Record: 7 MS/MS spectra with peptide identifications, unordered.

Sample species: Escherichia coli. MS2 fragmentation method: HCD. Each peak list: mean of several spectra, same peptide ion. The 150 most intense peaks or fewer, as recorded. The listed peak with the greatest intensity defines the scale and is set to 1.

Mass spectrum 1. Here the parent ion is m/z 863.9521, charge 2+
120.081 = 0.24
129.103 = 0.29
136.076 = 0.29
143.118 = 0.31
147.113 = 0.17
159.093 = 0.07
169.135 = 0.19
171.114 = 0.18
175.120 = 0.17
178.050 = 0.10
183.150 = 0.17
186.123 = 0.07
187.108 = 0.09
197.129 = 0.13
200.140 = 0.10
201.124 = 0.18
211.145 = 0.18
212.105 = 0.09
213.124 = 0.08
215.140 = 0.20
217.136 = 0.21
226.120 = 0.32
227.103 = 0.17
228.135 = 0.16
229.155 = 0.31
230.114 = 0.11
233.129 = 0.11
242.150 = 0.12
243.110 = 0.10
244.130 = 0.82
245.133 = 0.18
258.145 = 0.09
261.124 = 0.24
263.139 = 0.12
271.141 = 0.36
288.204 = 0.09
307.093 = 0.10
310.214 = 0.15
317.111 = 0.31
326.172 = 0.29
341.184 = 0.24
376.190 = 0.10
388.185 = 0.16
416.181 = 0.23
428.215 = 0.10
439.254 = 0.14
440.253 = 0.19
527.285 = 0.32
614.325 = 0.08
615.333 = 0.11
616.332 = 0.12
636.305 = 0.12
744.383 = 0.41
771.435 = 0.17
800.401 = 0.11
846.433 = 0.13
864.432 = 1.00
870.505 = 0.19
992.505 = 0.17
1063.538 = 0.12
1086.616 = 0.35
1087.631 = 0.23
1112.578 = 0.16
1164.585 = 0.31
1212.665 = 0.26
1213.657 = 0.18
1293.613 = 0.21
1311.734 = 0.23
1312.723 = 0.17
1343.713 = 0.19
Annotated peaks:
- 317.111: b(4)
- 388.185: a(5)
- 416.181: b(5)
- 615.333: y(6)
- 771.435: y(7)
- 870.505: y(8)
- 1112.578: b(11)
- 1212.665: y(11)
- 1213.657: y(11) isotope
- 1311.734: y(12)
- 1312.723: y(12) isotope
Possible identities:
  SGGDVVDQVVRPTGLLD	90%
Modified residues: none
Elemental formula: C73H123N21O27
Explained intensity: 15%
Cleavages seen: 6 of 16
Stretches of unproven order: S1-D4, D7-V9, P12-D17

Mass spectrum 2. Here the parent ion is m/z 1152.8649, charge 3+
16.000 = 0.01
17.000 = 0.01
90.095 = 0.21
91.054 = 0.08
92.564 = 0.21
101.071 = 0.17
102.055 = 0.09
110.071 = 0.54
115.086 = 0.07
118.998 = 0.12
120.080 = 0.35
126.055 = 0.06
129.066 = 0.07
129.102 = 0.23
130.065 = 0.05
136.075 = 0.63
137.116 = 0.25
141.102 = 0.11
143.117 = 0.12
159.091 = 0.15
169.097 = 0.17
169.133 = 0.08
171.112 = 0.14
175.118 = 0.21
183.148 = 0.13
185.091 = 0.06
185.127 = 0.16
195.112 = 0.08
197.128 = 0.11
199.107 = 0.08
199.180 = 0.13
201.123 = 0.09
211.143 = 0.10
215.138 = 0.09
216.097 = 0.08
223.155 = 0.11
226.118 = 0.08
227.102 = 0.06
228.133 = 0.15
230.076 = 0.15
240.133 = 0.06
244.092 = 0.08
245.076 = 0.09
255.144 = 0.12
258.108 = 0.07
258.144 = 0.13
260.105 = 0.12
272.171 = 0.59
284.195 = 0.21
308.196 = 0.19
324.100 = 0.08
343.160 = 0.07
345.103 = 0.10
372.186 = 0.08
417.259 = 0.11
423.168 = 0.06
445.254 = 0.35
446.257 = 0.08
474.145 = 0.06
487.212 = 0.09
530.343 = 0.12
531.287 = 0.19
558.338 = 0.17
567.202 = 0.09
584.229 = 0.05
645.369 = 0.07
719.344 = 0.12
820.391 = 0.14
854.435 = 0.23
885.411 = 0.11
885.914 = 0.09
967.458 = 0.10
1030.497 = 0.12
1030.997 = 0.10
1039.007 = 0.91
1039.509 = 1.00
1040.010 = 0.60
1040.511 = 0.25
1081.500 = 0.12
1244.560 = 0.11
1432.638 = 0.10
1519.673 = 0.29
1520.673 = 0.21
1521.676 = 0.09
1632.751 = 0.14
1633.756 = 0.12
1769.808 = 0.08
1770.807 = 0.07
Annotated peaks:
- 101.071: Imm-Q
- 102.055: Imm-E
- 110.071: Imm-H
- 120.080: Imm-F
- 136.075: Imm-Y
- 143.117: internal GL-28
- 169.133: internal VP-28
- 171.112: internal GL
- 175.118: y(1)
- 183.148: internal PI-28
- 195.112: internal PP
- 197.128: internal VP
- 199.107: internal EP-28
- 201.123: internal LS
- 211.143: internal PI
- 216.097: internal NE-28
- 227.102: internal EP
- 228.133: internal LN
- 230.076: internal ND
- 240.133: b(3)-18
- 244.092: internal NE
- 245.076: internal DE
- 255.144: y(2)-17
- 258.108: internal EQ
- 258.144: b(3)
- 260.105: internal GCV
- 272.171: y(2)
- 308.196: internal PPI
- 324.100: internal YGC
- 343.160: internal LND
- 345.103: internal NDD
- 372.186: b(4)
- 423.168: internal YGCV
- 445.254: internal PPIH
- 446.257: internal PPIH isotope
- 474.145: internal NDDE
- 487.212: b(5)
- 558.338: internal PPIHL
- 584.229: b(6)-18
- 645.369: internal PPIHLS
- 719.344: y(6)
- 820.391: y(7)
- 885.411: y(15)^2
- 885.914: y(15)^2 isotope
- 967.458: y(8)
- 1030.497: y(18)-17^2
- 1030.997: y(18)-17^2 isotope
- 1039.007: y(18)^2
- 1039.509: y(18)^2 isotope
- 1040.010: y(18)^2 2nd isotope
- 1040.511: y(18)^2 3rd isotope
- 1081.500: y(9)
- 1244.560: y(10)
- 1432.638: y(12)
- 1519.673: y(13)
- 1520.673: y(13) isotope
- 1521.676: y(13) 2nd isotope
- 1632.751: y(14)
- 1633.756: y(14) isotope
- 1769.808: y(15)
- 1770.807: y(15) isotope
Possible identities:
  SGLNDDEQYGCVVPPIHLSSTYNFTGFNEPR	99%
Modified residues: none
Elemental formula: C152H222N40O51S
Explained intensity: 76%
Cleavages seen: 15 of 30
Stretches of unproven order: S1-L3, D6-V13, P14-I16, S20-T21, G26-E29

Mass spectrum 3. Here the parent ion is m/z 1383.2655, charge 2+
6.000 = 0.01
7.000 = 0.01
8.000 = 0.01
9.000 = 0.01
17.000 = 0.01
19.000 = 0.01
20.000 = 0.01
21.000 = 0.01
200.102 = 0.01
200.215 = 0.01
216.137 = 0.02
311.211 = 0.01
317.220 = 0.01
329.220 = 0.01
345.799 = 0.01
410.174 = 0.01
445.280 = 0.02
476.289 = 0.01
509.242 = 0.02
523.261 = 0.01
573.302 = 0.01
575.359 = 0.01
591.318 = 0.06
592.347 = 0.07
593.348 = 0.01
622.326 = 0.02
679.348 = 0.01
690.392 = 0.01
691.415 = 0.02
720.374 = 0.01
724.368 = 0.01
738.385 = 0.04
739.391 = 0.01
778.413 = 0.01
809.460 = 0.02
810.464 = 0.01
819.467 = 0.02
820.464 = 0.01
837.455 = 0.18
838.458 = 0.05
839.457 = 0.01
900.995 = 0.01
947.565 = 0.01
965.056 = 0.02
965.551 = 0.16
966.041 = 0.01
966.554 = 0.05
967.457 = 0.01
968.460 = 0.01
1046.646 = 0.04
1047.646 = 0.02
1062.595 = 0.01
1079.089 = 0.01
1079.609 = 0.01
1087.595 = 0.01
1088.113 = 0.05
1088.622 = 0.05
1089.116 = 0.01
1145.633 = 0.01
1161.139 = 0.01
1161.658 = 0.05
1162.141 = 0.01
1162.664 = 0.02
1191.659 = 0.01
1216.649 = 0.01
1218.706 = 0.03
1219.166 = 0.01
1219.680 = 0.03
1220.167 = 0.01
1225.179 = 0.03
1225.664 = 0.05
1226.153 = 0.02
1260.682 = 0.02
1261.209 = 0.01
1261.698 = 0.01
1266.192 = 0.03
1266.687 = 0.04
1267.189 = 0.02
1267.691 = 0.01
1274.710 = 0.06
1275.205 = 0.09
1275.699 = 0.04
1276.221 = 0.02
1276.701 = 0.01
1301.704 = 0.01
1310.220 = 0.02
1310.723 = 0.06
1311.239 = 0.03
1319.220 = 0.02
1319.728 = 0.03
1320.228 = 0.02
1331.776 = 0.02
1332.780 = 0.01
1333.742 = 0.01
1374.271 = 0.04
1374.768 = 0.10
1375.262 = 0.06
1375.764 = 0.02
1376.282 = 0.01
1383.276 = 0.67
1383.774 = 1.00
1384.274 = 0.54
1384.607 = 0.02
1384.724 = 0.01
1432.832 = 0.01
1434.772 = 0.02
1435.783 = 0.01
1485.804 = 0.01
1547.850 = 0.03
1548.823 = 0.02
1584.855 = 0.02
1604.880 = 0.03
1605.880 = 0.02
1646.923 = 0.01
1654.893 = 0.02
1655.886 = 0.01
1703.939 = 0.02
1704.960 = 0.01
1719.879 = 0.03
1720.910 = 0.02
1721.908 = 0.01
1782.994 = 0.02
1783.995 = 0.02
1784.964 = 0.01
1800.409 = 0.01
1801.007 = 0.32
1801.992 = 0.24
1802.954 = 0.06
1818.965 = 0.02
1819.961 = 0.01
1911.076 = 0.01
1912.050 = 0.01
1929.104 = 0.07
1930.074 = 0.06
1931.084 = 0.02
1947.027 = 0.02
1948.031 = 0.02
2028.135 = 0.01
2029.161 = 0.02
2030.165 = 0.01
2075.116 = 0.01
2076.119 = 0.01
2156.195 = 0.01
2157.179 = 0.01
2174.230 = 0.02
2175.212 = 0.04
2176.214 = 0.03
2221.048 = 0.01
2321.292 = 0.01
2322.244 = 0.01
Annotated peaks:
- 216.137: b(2)
- 311.211: b(3)-18
- 317.220: y(3)
- 329.220: b(3)
- 410.174: internal FDF
- 445.280: y(4)
- 476.289: b(4)
- 509.242: internal FDFV
- 523.261: internal IFDF
- 573.302: b(5)-18
- 591.318: b(5)
- 592.347: y(5)
- 593.348: y(5) isotope
- 691.415: y(6)
- 720.374: b(6)-18
- 738.385: b(6)
- 739.391: b(6) isotope
- 809.460: a(7)
- 810.464: a(7) isotope
- 837.455: b(7)
- 838.458: b(7) isotope
- 839.457: b(7) 2nd isotope
- 900.995: y(17)^2
- 947.565: y(8)
- 965.056: y(18)^2
- 965.551: b(8)
- 966.554: b(8) isotope
- 1046.646: y(9)
- 1047.646: y(9) isotope
- 1062.595: b(9)
- 1079.089: b(20)-17^2
- 1079.609: y(20)-17^2
- 1087.595: b(20)^2
- 1088.113: y(20)^2
- 1088.622: y(20)^2 isotope
- 1089.116: y(20)^2 2nd isotope
- 1145.633: y(21)^2
- 1161.139: b(21)^2
- 1161.658: y(10)
- 1162.664: y(10) isotope
- 1216.649: b(22)-17^2
- 1218.706: b(11)
- 1219.166: y(22)^2
- 1219.680: y(22)^2 isotope
- 1220.167: y(22)^2 2nd isotope
- 1225.179: b(22)^2
- 1225.664: b(22)^2 isotope
- 1226.153: b(22)^2 2nd isotope
- 1266.192: b(23)-17^2
- 1266.687: b(23)-17^2 isotope
- 1267.189: b(23)-17^2 2nd isotope
- 1267.691: b(23)-17^2 3rd isotope
- 1274.710: b(23)^2
- 1275.205: b(23)^2 isotope
- 1275.699: b(23)^2 2nd isotope
- 1276.221: b(23)^2 3rd isotope
- 1301.704: b(24)-17^2
- 1310.220: b(24)^2
- 1310.723: b(24)^2 isotope
- 1311.239: b(24)^2 2nd isotope
- 1331.776: b(12)
- 1332.780: b(12) isotope
- 1333.742: y(12)
- 1374.271: prec-18^2
- 1374.768: prec-17^2
- 1375.262: prec-17^2 isotope
- 1375.764: prec-17^2 2nd isotope
- 1376.282: prec-17^2 3rd isotope
- 1383.276: prec^2
- 1383.774: prec^2 isotope
- 1384.274: prec^2 2nd isotope
- 1432.832: b(13)
- 1434.772: y(13)
- 1435.783: y(13) isotope
- 1547.850: y(14)
- 1604.880: b(15)
- 1605.880: b(15) isotope
- 1646.923: y(15)
- 1703.939: y(16)
- 1704.960: y(16) isotope
- 1719.879: b(16)
- 1720.910: b(16) isotope
- 1721.908: b(16) 2nd isotope
- 1782.994: y(17)-18
- 1783.995: y(17)-18 isotope
- 1801.007: y(17)
- 1801.992: y(17) isotope
- 1818.965: b(17)
- 1819.961: b(17) isotope
- 1911.076: y(18)-18
- 1912.050: y(18)-17
- 1929.104: y(18)
- 1947.027: b(18)
- 1948.031: b(18) isotope
- 2028.135: y(19)
- 2029.161: y(19) isotope
- 2030.165: y(19) 2nd isotope
- 2075.116: b(19)
- 2076.119: b(19) isotope
- 2156.195: b(20)-18
- 2157.179: b(20)-18 isotope
- 2174.230: b(20)
- 2175.212: y(20)
- 2176.214: y(20) isotope
- 2321.292: b(21)
Possible identities:
  SKIFDFVKPGVITGDDVQKVFQVAK	99%
Modified residues: none
Elemental formula: C129H205N31O36
Explained intensity: 90%
Cleavages seen: 22 of 24
Stretches of unproven order: S1-K2, G14-D15

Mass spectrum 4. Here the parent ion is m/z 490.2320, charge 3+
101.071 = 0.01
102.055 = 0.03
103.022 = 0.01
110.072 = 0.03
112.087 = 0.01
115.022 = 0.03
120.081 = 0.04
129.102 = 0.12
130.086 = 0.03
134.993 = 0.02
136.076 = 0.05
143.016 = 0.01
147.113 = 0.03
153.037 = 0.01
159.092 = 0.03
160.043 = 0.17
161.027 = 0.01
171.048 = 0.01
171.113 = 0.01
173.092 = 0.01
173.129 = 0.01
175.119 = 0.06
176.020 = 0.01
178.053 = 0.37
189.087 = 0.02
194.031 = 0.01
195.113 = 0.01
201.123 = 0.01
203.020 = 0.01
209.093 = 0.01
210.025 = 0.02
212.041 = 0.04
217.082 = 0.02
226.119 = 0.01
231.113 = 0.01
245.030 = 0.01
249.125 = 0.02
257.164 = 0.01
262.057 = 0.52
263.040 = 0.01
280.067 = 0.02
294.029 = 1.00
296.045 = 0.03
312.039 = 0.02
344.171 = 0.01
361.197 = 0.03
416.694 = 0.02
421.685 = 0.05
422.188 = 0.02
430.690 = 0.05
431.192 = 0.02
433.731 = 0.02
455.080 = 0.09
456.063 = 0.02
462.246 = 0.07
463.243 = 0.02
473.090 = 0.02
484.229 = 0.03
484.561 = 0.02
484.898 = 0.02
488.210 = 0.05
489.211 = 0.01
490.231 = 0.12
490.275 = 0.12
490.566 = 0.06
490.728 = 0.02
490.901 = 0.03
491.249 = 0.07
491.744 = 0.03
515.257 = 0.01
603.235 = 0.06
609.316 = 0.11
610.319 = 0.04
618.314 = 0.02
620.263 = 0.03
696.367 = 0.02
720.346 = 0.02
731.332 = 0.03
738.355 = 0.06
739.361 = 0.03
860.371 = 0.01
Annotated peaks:
- 102.055: Imm-E
- 112.087: Imm-R-17
- 120.081: Imm-F
- 159.092: Imm-W
- 175.119: y(1)
- 189.087: a(2)
- 217.082: b(2)
- 344.171: y(2)-17
- 361.197: y(2)
- 421.685: b(7)-18^2
- 422.188: b(7)-18^2 isotope
- 430.690: b(7)^2
- 431.192: b(7)^2 isotope
- 433.731: y(6)^2
- 462.246: y(3)
- 463.243: y(3) isotope
- 484.229: prec-18^3
- 484.561: prec-18^3 isotope
- 484.898: prec-18^3 2nd isotope
- 488.210: b(4)
- 489.211: b(4) isotope
- 490.231: prec^3
- 490.566: prec^3 isotope
- 490.901: prec^3 2nd isotope
- 515.257: internal RDDK
- 603.235: b(5)
- 609.316: y(4)
- 610.319: y(4) isotope
- 720.346: y(5)-18
- 731.332: b(6)
- 738.355: y(5)
- 739.361: y(5) isotope
- 860.371: b(7)
Possible identities:
  SERDDKEFTWR	99%
Modified residues: none
Elemental formula: C63H93N19O22
Explained intensity: 28%
Cleavages seen: 8 of 10
Stretches of unproven order: S1-E2, R3-D4

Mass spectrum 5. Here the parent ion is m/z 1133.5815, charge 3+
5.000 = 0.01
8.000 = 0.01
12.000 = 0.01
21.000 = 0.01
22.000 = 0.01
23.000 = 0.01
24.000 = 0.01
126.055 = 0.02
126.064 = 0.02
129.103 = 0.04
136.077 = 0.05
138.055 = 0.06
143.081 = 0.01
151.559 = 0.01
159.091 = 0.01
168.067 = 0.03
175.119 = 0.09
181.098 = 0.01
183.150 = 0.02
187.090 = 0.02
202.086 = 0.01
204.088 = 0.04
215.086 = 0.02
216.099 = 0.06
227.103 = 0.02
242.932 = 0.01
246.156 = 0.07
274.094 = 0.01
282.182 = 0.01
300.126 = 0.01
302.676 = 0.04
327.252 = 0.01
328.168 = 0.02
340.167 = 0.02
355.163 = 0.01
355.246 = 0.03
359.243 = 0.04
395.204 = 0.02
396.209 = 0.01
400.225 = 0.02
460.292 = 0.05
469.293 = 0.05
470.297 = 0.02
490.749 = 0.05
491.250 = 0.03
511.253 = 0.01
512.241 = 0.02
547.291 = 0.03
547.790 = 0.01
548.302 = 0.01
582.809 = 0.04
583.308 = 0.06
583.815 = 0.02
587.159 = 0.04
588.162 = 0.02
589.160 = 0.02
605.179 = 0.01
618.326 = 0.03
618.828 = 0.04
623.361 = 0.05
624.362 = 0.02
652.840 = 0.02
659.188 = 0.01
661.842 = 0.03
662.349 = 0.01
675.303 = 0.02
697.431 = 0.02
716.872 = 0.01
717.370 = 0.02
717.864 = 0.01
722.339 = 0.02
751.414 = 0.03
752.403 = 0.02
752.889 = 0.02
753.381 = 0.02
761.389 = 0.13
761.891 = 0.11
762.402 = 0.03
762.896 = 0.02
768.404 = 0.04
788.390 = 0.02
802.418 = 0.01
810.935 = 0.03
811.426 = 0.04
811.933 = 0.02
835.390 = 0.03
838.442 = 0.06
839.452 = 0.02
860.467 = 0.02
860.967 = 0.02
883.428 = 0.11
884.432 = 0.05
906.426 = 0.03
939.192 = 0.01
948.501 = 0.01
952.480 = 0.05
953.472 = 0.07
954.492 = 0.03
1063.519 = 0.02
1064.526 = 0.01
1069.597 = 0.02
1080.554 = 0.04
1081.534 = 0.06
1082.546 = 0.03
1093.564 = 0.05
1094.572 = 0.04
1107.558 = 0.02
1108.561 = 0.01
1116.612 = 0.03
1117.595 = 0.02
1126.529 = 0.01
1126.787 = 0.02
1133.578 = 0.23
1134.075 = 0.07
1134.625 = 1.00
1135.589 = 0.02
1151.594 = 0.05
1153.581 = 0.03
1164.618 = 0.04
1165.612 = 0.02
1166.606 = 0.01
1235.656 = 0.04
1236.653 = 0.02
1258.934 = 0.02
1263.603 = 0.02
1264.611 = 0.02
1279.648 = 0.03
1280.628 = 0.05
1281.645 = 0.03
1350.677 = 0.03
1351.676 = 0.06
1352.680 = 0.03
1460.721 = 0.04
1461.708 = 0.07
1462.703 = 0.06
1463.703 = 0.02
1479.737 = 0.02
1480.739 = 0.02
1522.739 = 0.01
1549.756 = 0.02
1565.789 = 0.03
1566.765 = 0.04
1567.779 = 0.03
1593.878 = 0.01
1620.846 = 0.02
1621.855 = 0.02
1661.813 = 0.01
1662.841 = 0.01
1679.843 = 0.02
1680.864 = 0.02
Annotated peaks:
- 136.077: Imm-Y
- 143.081: internal AA
- 175.119: y(1)
- 216.099: internal SQ
- 246.156: y(2)
- 282.182: internal PIA
- 300.126: internal PSD
- 327.252: a(3)
- 328.168: internal QAQ
- 355.246: b(3)
- 359.243: y(3)
- 400.225: internal LSQA
- 460.292: y(4)
- 469.293: b(4)
- 470.297: b(4) isotope
- 490.749: b(9)^2
- 491.250: b(9)^2 isotope
- 547.291: b(10)^2
- 547.790: b(10)^2 isotope
- 582.809: b(11)^2
- 583.308: b(11)^2 isotope
- 583.815: b(11)^2 2nd isotope
- 618.326: b(12)^2
- 618.828: b(12)^2 isotope
- 623.361: y(5)
- 624.362: y(5) isotope
- 652.840: b(13)-18^2
- 661.842: b(13)^2
- 662.349: b(13)^2 isotope
- 716.872: b(14)-18^2
- 717.370: b(14)-17^2
- 717.864: b(14)-17^2 isotope
- 751.414: y(6)
- 752.403: b(15)-18^2
- 752.889: b(15)-17^2
- 753.381: b(15)-17^2 isotope
- 761.389: b(15)^2
- 761.891: b(15)^2 isotope
- 762.402: b(15)^2 2nd isotope
- 762.896: b(15)^2 3rd isotope
- 768.404: b(7)
- 802.418: b(16)-17^2
- 810.935: b(16)^2
- 811.426: b(16)^2 isotope
- 811.933: b(16)^2 2nd isotope
- 838.442: y(7)
- 839.452: y(7) isotope
- 860.467: b(17)^2
- 860.967: b(17)^2 isotope
- 883.428: b(8)
- 884.432: b(8) isotope
- 953.472: y(8)
- 1063.519: y(9)-18
- 1064.526: y(9)-18 isotope
- 1081.534: y(9)
- 1082.546: y(9) isotope
- 1093.564: b(10)
- 1094.572: b(10) isotope
- 1133.578: prec^3
- 1153.581: y(22)^2
- 1164.618: b(11)
- 1165.612: b(11) isotope
- 1166.606: b(11) 2nd isotope
- 1235.656: b(12)
- 1236.653: b(12) isotope
- 1263.603: y(11)-17
- 1264.611: y(11)-17 isotope
- 1280.628: y(11)
- 1281.645: y(11) isotope
- 1351.676: y(12)
- 1352.680: y(12) isotope
- 1461.708: y(13)-18
- 1462.703: y(13)-18 isotope
- 1463.703: y(13)-18 2nd isotope
- 1479.737: y(13)
- 1480.739: y(13) isotope
- 1522.739: y(29)^2
- 1549.756: y(14)-17
- 1566.765: y(14)
- 1567.779: y(14) isotope
- 1620.846: b(16)
- 1621.855: y(31)^2
- 1661.813: y(15)-18
- 1662.841: y(15)-17
- 1679.843: y(15)
- 1680.864: y(15) isotope
Possible identities:
  RVVNPSDDPIAASQAVVLSQAQAQN(+0.98)SQYTLAR	95%
Modified residues: deamidation on N25
Elemental formula: C144H236N44O51
Explained intensity: 57%
Cleavages seen: 26 of 31
Stretches of unproven order: P5-D7, Q14-A15, Q22-A23

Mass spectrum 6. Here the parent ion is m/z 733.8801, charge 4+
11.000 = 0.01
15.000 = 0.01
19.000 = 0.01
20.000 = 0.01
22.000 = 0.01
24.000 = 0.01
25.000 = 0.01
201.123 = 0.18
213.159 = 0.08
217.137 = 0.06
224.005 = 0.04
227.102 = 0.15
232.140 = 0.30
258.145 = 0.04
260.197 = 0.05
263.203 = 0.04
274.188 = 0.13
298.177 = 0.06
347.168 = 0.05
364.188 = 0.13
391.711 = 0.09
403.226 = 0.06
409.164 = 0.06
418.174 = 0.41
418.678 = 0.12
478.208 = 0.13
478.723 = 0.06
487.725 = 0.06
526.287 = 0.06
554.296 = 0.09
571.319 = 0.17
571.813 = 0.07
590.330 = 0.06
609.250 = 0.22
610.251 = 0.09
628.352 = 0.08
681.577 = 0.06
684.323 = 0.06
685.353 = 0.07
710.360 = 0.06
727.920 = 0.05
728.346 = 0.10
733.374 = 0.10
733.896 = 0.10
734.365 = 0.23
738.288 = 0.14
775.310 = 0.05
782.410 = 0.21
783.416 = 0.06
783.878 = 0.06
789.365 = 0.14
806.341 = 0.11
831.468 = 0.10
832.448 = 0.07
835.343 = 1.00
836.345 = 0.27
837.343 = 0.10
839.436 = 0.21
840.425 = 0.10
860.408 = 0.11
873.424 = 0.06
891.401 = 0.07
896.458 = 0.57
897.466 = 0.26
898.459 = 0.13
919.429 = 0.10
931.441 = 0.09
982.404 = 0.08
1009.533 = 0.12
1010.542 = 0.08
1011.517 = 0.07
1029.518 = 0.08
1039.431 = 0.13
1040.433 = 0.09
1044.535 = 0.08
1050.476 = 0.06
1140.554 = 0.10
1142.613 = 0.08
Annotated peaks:
- 201.123: b(2)
- 274.188: y(2)
- 364.188: b(3)
- 391.711: y(7)^2
- 403.226: y(3)
- 554.296: y(5)-17
- 571.319: y(5)
- 685.353: y(6)
- 782.410: y(7)
- 783.416: y(7) isotope
- 783.878: b(17)^2
- 839.436: y(8)
- 840.425: b(18)^2
- 896.458: y(9)
- 897.466: y(9) isotope
- 898.459: y(9) 2nd isotope
- 1009.533: y(10)
- 1010.542: y(10) isotope
- 1044.535: y(21)-17^2
Possible identities:
  SLYAGAAHGPSPTAGEVLIMLGGPNPAEVR	90%
Modified residues: none
Elemental formula: C129H206N36O40S
Explained intensity: 31%
Cleavages seen: 12 of 29
Stretches of unproven order: S1-L2, A4-V17, I19-M20, P26-A27, V29-R30

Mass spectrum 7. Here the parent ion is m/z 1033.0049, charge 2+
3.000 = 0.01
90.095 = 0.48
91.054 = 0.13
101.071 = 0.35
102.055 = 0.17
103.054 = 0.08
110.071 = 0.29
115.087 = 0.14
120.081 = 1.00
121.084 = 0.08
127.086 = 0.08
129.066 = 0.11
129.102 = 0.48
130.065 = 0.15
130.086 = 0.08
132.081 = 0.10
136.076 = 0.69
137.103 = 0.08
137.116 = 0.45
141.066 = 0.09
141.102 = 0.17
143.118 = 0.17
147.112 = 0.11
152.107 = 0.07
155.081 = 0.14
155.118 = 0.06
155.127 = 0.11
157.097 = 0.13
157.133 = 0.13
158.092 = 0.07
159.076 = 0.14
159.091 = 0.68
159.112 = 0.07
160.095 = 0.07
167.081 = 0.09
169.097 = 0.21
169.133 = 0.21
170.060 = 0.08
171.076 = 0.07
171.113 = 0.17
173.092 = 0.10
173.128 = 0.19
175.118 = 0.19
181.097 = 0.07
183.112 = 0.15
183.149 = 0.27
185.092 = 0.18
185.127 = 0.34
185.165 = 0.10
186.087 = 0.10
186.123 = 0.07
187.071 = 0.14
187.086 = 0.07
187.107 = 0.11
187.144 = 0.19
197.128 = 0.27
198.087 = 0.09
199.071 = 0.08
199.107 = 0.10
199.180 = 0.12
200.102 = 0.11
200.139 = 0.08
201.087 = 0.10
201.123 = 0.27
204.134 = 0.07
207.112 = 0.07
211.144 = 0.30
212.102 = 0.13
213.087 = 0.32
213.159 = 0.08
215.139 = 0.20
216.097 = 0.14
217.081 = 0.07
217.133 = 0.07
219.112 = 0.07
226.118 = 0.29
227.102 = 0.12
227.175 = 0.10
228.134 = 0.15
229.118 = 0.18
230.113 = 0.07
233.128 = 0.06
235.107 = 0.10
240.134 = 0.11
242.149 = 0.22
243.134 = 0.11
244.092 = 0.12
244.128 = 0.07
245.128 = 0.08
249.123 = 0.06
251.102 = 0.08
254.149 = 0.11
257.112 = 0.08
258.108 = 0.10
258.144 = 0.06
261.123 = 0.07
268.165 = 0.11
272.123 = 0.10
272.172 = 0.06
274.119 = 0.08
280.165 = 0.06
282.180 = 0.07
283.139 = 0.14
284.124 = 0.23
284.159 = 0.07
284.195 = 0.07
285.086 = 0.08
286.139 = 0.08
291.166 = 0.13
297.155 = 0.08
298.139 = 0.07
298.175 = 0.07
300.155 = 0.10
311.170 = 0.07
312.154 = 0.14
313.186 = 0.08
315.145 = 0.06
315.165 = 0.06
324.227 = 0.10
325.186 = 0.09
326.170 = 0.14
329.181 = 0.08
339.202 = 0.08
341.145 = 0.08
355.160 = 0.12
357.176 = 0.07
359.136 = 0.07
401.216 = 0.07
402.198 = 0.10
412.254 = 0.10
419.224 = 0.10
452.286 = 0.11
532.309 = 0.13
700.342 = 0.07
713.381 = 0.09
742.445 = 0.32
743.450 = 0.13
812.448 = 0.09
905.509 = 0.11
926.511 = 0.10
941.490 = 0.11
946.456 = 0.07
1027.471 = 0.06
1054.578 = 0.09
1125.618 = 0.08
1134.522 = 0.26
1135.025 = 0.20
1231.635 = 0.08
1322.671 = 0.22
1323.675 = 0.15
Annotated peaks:
- 101.071: Imm-Q
- 129.102: y(1)-18
- 130.086: y(1)-17
- 136.076: Imm-Y
- 147.112: y(1)
- 159.091: Imm-W
- 160.095: Imm-W isotope
- 186.123: y(2)-18
- 187.107: y(2)-17
- 204.134: y(2)
- 291.166: y(3)
- 401.216: y(4)-18
- 402.198: y(4)-17
- 419.224: y(4)
- 532.309: y(5)
- 742.445: y(7)
- 743.450: y(7) isotope
- 905.509: y(8)
Possible identities:
  SDWDGVWQSVYPLLQSGK	90%
Modified residues: none
Elemental formula: C95H137N23O29
Explained intensity: 18%
Cleavages seen: 7 of 17
Stretches of unproven order: S1-V10, P12-L13